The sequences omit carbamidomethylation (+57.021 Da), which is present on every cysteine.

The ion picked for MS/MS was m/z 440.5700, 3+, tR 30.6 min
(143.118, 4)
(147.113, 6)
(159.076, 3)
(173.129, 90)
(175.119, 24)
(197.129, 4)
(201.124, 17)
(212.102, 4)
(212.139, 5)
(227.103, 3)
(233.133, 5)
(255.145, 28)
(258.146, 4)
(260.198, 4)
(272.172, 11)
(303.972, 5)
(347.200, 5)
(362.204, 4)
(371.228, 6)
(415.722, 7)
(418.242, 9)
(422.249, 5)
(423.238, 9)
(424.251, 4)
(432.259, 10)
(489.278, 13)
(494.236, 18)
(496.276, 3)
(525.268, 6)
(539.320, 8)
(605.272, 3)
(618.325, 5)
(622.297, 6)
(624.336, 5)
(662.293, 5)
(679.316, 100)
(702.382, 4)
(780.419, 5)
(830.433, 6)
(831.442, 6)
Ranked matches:
  KLAPEYEAAATR (prob. 0.99)
Modified residues: none
Elemental formula: C58H94N16O19
Theoretical neutral mass: 1318.6881 Da
Mass error: +0.0 ppm
Bond coverage: 6 of 11
From protein: Protein disulfide-isomerase A3 (PDIA3, P38657)
Location: 62-73
Species: Bos taurus
Neutral mass: 1318.688 Da
Order taken from the database: K1-E5, A10-T11
Annotated peaks: y1 175.119 | b4-NH3²⁺ 197.129 | y3 347.200 | y4 418.242 | y5 489.278 | b5 539.320 | y6 618.325 | b6 702.382
Looks chimeric with: SIGQGFDR (2+), giving b2 201.124 | b3 258.146 | y4 494.236 | y5 622.297 | y6 679.316

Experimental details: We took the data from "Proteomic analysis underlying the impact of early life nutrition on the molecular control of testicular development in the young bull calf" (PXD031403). Organism(s): Bos taurus. Experimental condition: material: testes parenchyma. The proteins underwent trypsin digestion. The spectra come from Q Exactive, and fragmentation was by HCD.